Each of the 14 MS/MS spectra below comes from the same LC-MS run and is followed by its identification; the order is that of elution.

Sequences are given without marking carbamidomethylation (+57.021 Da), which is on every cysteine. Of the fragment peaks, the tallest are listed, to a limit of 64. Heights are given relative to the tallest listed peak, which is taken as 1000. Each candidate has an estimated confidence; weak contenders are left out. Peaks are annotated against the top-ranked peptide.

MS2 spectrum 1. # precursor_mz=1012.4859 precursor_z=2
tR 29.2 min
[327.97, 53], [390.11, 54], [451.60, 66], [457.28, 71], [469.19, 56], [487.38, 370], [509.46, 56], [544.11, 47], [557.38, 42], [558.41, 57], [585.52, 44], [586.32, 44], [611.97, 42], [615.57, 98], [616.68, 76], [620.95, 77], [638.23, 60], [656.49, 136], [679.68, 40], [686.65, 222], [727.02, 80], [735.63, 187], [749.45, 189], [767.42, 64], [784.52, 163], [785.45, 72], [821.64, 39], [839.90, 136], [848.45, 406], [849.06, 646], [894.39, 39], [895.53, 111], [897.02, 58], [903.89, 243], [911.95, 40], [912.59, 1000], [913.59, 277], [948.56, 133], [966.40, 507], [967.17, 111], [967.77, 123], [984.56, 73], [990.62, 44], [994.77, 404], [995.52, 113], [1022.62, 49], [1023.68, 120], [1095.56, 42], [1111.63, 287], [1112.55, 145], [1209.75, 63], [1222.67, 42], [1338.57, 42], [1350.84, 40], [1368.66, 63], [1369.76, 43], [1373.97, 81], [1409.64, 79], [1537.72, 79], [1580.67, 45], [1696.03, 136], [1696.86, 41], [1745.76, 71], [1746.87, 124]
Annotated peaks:
  487.38 y5+
  615.57 y6+
  656.49 b6+
  686.65 y7+
  735.63 y14++
  767.42 b7-H2O+
  848.45 y16++
  895.53 b8-H2O+
  903.89 y17-H2O++
  912.59 y9+
  966.40 b9-H2O+
  967.77 b9-NH3+
  984.56 b9+
  1022.62 y10-H2O+
  1023.68 y10-NH3+
  1095.56 b10-NH3+
  1111.63 y11+
  1209.75 b11+
  1222.67 y12-NH3+
  1338.57 b12+
  1350.84 y13-H2O+
  1368.66 y13+
  1369.76 y13+ isotope
  1409.64 b13+
  1537.72 b14+
  1696.03 y16+
  1696.86 y16+ isotope
  1746.87 b16-NH3+
Sequence: EAQPETEQAQPEAKPEGGK [near certain]

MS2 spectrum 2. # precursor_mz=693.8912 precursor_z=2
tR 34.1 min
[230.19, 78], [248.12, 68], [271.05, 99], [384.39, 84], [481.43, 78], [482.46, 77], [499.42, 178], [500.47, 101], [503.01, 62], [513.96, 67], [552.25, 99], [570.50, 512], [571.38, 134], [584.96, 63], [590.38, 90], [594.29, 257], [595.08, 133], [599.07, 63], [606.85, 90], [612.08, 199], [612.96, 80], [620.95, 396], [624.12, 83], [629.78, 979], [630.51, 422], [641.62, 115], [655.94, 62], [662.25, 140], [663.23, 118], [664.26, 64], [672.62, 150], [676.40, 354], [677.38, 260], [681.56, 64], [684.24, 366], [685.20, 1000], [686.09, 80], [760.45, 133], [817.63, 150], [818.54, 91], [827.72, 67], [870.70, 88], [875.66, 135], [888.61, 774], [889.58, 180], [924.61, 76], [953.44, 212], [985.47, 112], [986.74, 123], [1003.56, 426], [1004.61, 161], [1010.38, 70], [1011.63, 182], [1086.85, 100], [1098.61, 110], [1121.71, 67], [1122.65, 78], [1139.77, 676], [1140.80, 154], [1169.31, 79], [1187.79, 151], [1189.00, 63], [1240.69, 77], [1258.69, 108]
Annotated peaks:
  230.19 y2-H2O+
  384.39 b4+
  481.43 b5-H2O+
  499.42 b5+
  570.50 b6+
  571.38 b6+ isotope
  590.38 y5+
  620.95 b12++ or y12-H2O++
  629.78 y12++
  685.20 parent-H2O++
  817.63 y7+
  818.54 y7+ isotope
  870.70 y8-H2O+
  888.61 y8+
  889.58 y8+ isotope
  1003.56 y9+
  1004.61 y9+ isotope
  1121.71 b11-H2O+
  1122.65 b11-NH3+
  1139.77 b11+
  1140.80 b11+ isotope
  1187.79 y11+
  1258.69 y12+
Sequence: KAAIDAINRGETK [near certain]

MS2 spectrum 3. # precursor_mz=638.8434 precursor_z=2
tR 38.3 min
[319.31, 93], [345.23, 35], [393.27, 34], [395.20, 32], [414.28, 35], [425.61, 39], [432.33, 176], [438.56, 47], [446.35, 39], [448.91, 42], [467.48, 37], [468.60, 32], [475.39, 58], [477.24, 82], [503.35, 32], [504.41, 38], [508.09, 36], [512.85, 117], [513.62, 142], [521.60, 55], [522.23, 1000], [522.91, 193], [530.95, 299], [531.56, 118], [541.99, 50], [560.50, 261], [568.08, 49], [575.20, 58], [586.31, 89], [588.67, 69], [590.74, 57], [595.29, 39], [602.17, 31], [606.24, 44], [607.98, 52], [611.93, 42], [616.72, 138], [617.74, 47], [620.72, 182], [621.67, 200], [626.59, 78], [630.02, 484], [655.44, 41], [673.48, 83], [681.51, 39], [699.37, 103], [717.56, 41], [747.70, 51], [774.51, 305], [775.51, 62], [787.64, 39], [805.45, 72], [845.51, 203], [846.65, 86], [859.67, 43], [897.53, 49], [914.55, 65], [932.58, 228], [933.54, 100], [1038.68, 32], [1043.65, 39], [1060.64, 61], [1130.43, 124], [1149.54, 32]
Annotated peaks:
  319.31 y3+
  345.23 b3+
  432.33 y4+
  503.35 b5+
  530.95 y10++
  560.50 y5+
  586.31 b6-H2O+
  630.02 parent-H2O++
  655.44 y6-H2O+
  673.48 y6+
  699.37 b7-H2O+
  774.51 y7+
  775.51 y7+ isotope
  845.51 b8+ or y8+
  914.55 y9-H2O+
  932.58 y9+
  933.54 y9+ isotope
  1043.65 y10-NH3+
  1060.64 y10+
Sequence: TDQSATIKIGDK [near certain]

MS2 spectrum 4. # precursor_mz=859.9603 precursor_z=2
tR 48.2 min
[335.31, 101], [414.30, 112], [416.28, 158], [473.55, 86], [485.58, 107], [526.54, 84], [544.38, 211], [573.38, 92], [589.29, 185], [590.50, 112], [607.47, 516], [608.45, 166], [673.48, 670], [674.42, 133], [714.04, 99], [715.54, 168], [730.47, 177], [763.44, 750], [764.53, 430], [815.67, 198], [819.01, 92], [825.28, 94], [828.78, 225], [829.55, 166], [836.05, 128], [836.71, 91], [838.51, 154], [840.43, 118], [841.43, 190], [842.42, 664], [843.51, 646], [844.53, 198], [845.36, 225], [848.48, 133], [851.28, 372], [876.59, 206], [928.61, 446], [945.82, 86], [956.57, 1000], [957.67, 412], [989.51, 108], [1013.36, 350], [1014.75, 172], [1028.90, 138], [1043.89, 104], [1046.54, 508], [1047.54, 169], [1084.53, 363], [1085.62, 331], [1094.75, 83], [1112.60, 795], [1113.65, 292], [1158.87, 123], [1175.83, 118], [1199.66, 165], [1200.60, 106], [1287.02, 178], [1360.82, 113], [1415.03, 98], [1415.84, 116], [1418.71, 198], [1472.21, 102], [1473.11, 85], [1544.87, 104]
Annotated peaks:
  416.28 y4-NH3+
  544.38 b6+
  589.29 y6-H2O+
  607.47 y6+
  608.45 y6+ isotope
  673.48 b7+
  674.42 b7+ isotope
  730.47 b8+
  763.44 y8+
  764.53 y8+ isotope
  851.28 parent-H2O++
  876.59 y9+
  956.57 b10+
  957.67 b10+ isotope
  989.51 y10+
  1013.36 b11+
  1046.54 y11+
  1047.54 y11+ isotope
  1094.75 b12-H2O+
  1112.60 b12+
  1113.65 b12+ isotope
  1175.83 y12+
  1199.66 b13+
  1200.60 b13+ isotope
  1418.71 y15+
Sequence: SGRTAAEGLIGVSSQGTK [near certain]

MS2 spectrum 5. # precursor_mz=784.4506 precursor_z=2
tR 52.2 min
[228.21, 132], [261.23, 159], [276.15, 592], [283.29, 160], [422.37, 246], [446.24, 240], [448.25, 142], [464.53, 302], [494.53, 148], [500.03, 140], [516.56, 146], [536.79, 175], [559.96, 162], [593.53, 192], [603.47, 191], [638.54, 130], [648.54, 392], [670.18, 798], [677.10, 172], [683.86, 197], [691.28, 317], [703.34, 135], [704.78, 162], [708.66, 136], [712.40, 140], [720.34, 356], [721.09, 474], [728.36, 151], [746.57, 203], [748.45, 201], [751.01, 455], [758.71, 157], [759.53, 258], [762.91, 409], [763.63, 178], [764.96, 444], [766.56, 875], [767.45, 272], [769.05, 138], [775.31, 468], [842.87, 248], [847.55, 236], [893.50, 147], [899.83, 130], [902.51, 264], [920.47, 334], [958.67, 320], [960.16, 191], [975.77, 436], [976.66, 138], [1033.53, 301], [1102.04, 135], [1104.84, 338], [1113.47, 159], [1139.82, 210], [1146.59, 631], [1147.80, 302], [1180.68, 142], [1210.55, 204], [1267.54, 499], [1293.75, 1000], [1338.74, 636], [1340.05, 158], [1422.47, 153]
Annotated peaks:
  283.29 b3-H2O+
  422.37 y3+
  446.24 b4-H2O+
  593.53 b5+
  648.54 y5+
  670.18 y11++
  703.34 b6-H2O+
  759.53 y6-NH3+
  775.31 parent-H2O++
  847.55 y7+
  902.51 b8-H2O+
  920.47 b8+
  975.77 y8+
  976.66 y8+ isotope
  1033.53 b9+
  1104.84 y9+
  1146.59 b10+
  1267.54 y10+
  1293.75 b11+
  1338.74 y11+
Sequence: TKAYEQAQLIFKK [near certain]

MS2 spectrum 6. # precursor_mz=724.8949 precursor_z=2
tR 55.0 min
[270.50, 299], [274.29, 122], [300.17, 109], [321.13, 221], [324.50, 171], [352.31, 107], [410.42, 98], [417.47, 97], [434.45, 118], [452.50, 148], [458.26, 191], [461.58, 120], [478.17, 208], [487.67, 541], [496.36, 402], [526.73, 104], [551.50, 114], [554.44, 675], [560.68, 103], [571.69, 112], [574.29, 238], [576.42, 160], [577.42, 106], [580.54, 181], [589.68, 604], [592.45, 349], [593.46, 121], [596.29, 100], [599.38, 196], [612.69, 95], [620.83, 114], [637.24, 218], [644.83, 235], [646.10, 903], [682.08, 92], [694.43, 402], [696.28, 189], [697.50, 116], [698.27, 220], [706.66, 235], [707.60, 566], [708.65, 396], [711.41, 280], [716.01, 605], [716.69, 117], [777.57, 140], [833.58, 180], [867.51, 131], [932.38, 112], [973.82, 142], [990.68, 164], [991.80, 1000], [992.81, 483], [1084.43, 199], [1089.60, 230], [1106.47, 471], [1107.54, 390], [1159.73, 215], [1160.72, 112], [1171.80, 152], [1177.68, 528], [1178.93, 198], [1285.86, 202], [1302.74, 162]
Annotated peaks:
  417.47 y7++
  458.26 b5+
  478.17 y4+
  496.36 y9++
  574.29 y5-H2O+
  589.68 y11++
  592.45 y5+
  593.46 y5+ isotope
  646.10 y12++
  711.41 b8-H2O+
  716.01 parent-H2O++
  833.58 y7+
  991.80 y9+
  992.81 y9+ isotope
  1089.60 y10-NH3+
  1106.47 y10+
  1107.54 y10+ isotope
  1159.73 y11-H2O+
  1160.72 y11-H2O+ isotope
  1171.80 b12+
  1177.68 y11+
  1302.74 b13+
Sequence: SALADGTIKNLSMK [near certain]

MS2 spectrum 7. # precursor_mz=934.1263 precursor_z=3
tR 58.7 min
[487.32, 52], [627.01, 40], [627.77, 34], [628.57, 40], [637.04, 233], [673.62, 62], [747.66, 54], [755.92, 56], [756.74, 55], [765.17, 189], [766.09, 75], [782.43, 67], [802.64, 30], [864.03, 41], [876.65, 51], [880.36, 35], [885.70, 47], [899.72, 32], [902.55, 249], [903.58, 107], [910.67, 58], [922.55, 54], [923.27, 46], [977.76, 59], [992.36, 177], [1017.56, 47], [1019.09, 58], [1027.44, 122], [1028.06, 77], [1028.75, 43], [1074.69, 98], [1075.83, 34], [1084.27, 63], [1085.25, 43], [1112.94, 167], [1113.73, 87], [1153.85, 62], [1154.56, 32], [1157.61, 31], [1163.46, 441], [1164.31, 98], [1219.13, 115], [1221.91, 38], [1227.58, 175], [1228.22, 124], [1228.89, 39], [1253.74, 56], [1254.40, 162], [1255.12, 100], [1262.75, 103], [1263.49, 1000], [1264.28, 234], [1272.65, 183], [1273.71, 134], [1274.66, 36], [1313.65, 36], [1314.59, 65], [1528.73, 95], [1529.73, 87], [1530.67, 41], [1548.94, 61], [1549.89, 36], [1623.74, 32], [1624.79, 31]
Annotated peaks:
  487.32 y4+
  627.01 b11++
  637.04 y12++
  765.17 b13++
  864.03 b15++
  902.55 y8+
  903.58 y8+ isotope
  910.67 y16++
  992.36 y17++
  1017.56 y9+
  1027.44 y18++
  1074.69 y10+
  1075.83 y10+ isotope
  1112.94 y20++
  1163.46 y21++
  1227.58 y22++
  1263.49 y23++
  1272.65 y12+
  1273.71 y12+ isotope
  1313.65 b24++
  1528.73 b13+
  1529.73 b13+ isotope
  1548.94 y14+
  1549.89 y14+ isotope
Sequence: FKAETGIAYRDFEPTGDTQGEQAIR [near certain]

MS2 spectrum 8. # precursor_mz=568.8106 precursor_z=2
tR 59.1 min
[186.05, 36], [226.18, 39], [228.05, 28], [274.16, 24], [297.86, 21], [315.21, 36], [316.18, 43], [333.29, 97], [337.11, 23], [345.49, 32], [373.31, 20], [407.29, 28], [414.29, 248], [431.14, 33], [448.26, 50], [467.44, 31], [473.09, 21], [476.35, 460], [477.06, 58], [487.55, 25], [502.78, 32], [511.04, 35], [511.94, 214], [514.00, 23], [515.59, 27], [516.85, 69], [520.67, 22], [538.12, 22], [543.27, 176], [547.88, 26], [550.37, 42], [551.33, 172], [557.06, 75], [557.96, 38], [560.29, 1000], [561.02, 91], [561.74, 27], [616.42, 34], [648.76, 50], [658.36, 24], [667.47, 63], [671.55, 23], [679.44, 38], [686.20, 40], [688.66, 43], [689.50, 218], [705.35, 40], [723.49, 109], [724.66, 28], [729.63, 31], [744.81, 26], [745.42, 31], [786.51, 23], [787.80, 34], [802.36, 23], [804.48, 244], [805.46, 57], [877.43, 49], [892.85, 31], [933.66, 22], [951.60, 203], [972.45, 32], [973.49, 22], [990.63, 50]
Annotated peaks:
  186.05 b2+
  315.21 b3-H2O+
  316.18 b3-NH3+
  333.29 b3+
  414.29 y4+
  431.14 b4-NH3+
  448.26 b4+
  476.35 y8++
  511.94 y9++
  560.29 parent-H2O++
  689.50 y6+
  705.35 b6-H2O+
  723.49 b6+
  724.66 b6+ isotope
  786.51 y7-H2O+
  802.36 b7-H2O+
  804.48 y7+
  805.46 y7+ isotope
  877.43 b8+
  933.66 y8-H2O+
  951.60 y8+
  990.63 b9+
Sequence: NAFDKFPGIK [near certain]

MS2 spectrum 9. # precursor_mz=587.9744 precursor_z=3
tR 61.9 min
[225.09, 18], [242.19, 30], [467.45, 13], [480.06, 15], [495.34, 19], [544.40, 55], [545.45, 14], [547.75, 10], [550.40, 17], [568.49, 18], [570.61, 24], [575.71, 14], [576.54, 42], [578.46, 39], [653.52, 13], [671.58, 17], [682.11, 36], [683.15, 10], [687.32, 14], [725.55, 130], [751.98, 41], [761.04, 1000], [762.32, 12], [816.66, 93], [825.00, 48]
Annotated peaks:
  242.19 b2+
  682.11 y13++
  725.55 y14++
  751.98 y15-H2O++
  761.04 y15++
  816.66 y16-NH3++
  825.00 y16++
Sequence: IQASGGLSDADIEKMVK [very likely]

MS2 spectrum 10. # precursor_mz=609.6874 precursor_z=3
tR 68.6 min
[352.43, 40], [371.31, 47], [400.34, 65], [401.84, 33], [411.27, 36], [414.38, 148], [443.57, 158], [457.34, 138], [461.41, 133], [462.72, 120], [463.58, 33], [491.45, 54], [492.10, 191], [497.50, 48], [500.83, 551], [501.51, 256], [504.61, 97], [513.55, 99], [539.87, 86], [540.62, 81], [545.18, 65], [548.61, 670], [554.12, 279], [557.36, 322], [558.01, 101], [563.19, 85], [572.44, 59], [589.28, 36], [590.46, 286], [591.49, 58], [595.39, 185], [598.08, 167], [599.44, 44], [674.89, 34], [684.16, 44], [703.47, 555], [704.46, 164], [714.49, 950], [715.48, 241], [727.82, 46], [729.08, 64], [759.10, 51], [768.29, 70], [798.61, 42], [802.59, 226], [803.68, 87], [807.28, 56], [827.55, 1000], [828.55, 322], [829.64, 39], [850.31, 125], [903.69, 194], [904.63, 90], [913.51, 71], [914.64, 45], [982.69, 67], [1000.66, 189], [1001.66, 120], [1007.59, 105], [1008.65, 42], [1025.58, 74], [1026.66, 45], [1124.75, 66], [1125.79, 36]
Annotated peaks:
  352.43 y6++
  371.31 b3+
  401.84 y7++
  414.38 b7++
  461.41 y4+
  462.72 b8++
  492.10 y9-H2O++
  500.83 y9++
  504.61 b9-H2O++
  513.55 b9++
  548.61 y10-H2O++
  554.12 b10-H2O++
  557.36 y10++
  563.19 b10++
  572.44 y5-H2O+
  590.46 y5+
  591.49 y5+ isotope
  599.44 b5+
  684.16 b12++
  703.47 y6+
  704.46 y6+ isotope
  714.49 b6+
  715.48 b6+ isotope
  729.08 y13++
  802.59 y7+
  803.68 y7+ isotope
  807.28 y14++
  827.55 b7+
  828.55 b7+ isotope
  903.69 y8+
  904.63 y8+ isotope
  982.69 y9-H2O+
  1000.66 y9+
  1001.66 y9+ isotope
  1007.59 b9-H2O+
  1025.58 b9+
  1026.66 b9+ isotope
  1124.75 b10+
  1125.79 b10+ isotope
Sequence: TIRPMDLPTVIESVKK [near certain]

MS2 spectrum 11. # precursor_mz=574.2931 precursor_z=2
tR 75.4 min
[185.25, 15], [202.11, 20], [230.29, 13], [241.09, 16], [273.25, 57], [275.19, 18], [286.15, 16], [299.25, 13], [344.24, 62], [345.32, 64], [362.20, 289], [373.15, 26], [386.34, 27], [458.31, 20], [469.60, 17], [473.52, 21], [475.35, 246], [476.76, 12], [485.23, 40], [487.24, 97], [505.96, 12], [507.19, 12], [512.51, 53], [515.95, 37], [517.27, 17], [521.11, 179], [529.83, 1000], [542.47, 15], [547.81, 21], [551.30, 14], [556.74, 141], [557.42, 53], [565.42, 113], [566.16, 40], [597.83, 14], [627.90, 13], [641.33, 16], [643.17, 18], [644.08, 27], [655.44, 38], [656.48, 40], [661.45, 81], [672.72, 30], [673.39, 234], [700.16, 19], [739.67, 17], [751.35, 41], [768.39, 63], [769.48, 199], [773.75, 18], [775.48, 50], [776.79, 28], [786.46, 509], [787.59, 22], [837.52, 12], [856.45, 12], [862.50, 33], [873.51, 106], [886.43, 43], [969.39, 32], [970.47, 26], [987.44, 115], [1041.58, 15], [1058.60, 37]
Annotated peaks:
  275.19 y3+
  344.24 y4-H2O+
  362.20 y4+
  373.15 b4+
  458.31 y5-NH3+
  475.35 y5+
  487.24 b5+
  565.42 parent-H2O++
  655.44 b6-H2O+
  656.48 b6-NH3+
  661.45 y6+
  673.39 b6+
  768.39 b7-H2O+
  769.48 b7-NH3+
  775.48 y7+
  786.46 b7+
  787.59 b7+ isotope
  862.50 y8+
  873.51 b8+
  987.44 b9+
  1058.60 b10+
Sequence: TALSNWISNAA [near certain]

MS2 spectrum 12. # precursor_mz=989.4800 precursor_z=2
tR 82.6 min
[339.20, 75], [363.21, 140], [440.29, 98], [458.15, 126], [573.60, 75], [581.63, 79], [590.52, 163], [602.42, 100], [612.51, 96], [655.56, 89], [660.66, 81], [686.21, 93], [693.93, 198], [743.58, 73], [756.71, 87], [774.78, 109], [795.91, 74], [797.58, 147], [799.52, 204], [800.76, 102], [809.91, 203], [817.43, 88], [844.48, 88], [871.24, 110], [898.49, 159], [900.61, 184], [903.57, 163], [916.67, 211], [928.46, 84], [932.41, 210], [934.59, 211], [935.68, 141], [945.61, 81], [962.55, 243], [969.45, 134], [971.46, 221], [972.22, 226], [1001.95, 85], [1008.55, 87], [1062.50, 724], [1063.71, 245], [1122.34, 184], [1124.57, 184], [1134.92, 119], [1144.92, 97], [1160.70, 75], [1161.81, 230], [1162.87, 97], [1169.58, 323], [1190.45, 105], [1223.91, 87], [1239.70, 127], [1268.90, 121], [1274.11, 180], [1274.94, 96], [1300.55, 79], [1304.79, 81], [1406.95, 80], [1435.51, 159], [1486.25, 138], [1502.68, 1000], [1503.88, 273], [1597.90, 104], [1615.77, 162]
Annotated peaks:
  363.21 y3+
  458.15 b5-H2O+
  581.63 y11++
  590.52 y5+
  686.21 b7-H2O+
  799.52 b8-H2O+
  817.43 b8+
  898.49 b9-H2O+
  934.59 y8+
  935.68 y8+ isotope
  969.45 b10-H2O+
  1062.50 y10+
  1161.81 y11+
  1162.87 y11+ isotope
  1300.55 b13-NH3+
  1502.68 y14+ or b15+
  1597.90 b16-H2O+
  1615.77 b16+
Sequence: GGTMEPMLVAGCLANITDK [near certain]

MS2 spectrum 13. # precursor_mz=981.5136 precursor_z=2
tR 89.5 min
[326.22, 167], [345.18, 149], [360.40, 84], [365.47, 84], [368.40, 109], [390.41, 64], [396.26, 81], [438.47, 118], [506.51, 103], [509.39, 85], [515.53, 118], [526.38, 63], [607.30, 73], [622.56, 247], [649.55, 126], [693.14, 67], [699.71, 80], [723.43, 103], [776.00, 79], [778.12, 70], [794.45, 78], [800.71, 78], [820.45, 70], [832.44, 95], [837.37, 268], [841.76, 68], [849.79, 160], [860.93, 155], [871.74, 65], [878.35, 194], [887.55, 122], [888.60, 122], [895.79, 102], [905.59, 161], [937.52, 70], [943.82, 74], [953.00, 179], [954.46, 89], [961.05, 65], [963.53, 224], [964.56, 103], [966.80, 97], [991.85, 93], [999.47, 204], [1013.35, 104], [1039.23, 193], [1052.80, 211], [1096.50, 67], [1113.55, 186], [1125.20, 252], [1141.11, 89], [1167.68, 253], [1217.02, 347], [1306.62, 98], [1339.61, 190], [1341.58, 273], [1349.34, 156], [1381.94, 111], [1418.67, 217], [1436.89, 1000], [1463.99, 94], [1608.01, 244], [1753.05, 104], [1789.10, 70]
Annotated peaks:
  360.40 y3+
  509.39 b6-NH3+
  526.38 b6+
  622.56 y5+
  723.43 y6+
  776.00 y13++
  820.45 y7-NH3+
  837.37 y7+
  849.79 b9+
  953.00 y17++
  1096.50 y9-NH3+
  1113.55 y9+
  1339.61 y11+
  1436.89 y12+
  1608.01 y14+
Sequence: GIAIGNPLLEFNTDFNAR [near certain]

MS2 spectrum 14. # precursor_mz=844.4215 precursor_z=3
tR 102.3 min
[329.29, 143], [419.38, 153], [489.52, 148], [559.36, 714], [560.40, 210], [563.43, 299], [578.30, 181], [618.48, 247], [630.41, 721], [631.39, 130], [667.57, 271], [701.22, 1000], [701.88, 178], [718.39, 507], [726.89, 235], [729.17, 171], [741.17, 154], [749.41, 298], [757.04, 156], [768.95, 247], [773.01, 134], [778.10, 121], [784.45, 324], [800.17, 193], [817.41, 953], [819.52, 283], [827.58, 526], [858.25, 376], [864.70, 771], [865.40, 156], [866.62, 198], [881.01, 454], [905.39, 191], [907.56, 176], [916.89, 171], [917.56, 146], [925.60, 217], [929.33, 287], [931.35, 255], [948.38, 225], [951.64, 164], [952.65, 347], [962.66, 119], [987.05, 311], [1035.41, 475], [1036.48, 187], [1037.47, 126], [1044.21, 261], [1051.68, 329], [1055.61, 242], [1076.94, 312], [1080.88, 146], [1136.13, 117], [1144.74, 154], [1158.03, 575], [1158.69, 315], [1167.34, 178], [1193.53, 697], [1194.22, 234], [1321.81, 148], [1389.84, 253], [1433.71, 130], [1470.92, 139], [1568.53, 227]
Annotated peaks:
  329.29 b3+
  489.52 y9++
  559.36 y5+
  560.40 y5+ isotope
  630.41 y6+
  631.39 y6+ isotope
  701.22 y7+
  718.39 b6+
  768.95 b14-H2O++
  778.10 b14++
  817.41 b7+
  858.25 y16++
  907.56 y17++
  948.38 b8+
  951.64 b17++
  987.05 b18++
  1035.41 b9+ or b19-H2O++
  1044.21 b19++
  1158.03 b21++
  1193.53 b22++
Sequence: AQEIYIVMSGEMMALYAANNIAK [very likely]

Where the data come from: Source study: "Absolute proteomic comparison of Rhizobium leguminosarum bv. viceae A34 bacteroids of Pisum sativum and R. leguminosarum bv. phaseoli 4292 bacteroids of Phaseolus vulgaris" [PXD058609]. Conditions of this sample: material: root nodule bacteroids. Peptides were produced with trypsin as the protease. These are CID spectra acquired on LTQ Orbitrap. Fragment m/z values are accurate only to about 0.5.